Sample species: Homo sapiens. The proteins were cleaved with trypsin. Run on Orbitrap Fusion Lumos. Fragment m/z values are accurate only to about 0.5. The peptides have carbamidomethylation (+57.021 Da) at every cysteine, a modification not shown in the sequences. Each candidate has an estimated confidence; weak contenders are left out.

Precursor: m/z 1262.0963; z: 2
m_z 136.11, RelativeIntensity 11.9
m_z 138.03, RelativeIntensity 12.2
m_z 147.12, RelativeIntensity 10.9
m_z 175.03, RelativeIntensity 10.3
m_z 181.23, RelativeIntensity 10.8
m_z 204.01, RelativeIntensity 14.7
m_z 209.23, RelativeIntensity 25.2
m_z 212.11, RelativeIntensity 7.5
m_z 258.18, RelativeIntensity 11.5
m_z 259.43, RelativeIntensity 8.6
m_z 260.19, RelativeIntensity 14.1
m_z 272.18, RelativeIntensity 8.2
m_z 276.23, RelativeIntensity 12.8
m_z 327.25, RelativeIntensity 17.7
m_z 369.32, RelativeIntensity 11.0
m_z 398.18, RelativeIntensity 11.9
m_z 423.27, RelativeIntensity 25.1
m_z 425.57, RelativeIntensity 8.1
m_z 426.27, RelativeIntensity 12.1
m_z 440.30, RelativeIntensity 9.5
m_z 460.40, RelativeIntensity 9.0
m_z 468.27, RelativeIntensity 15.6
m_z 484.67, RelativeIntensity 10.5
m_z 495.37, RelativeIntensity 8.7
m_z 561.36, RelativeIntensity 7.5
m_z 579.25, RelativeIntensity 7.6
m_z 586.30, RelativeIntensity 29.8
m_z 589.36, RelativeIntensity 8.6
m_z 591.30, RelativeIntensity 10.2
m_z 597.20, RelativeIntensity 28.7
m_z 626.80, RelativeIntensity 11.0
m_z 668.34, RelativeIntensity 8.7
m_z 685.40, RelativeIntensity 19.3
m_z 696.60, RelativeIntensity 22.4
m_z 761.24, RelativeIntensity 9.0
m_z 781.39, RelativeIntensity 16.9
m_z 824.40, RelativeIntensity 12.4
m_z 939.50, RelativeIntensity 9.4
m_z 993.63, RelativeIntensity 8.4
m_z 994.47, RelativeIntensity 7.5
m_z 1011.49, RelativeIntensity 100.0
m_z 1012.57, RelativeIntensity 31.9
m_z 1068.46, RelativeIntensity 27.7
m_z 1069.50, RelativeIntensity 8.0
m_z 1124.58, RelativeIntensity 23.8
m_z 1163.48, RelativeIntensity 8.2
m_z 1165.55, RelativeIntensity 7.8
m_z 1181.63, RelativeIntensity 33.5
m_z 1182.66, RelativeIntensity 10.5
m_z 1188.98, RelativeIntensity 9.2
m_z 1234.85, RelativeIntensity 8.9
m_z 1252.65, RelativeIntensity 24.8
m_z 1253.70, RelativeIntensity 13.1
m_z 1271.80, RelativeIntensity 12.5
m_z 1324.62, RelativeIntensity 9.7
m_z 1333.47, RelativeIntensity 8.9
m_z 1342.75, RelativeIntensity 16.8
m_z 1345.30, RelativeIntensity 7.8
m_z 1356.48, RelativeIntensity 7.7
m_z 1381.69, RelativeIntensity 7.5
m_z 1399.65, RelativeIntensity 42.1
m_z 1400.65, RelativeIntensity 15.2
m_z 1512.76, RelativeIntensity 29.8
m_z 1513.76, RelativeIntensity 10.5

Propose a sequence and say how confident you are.
HACVEVQDEIAFIPNDVYFEK (confidence 0.99)

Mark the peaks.
136.11 [imm. Y], 147.12 [y1], 181.23 [a2], 209.23 [b2], 258.18 [y2-H2O], 276.23 [y2], 369.32 [b3], 423.27 [y3], 440.30 [a4], 468.27 [b4], 579.25 [b5-H2O], 586.30 [y4], 591.30 [b10²⁺], 597.20 [b5], 626.80 [b11²⁺], 668.34 [a6 or y5-NH3], 685.40 [y5], 824.40 [b7], 939.50 [b8], 1011.49 [y8], 1012.57 [y8 iso1], 1068.46 [b9], 1069.50 [b9 iso1], 1124.58 [y9], 1163.48 [b10-H2O], 1181.63 [b10], 1182.66 [b10 iso1], 1252.65 [b11], 1253.70 [b11 iso1], 1271.80 [y10], 1342.75 [y11], 1381.69 [b12-H2O], 1399.65 [b12], 1400.65 [b12 iso1], 1512.76 [b13], 1513.76 [b13 iso1]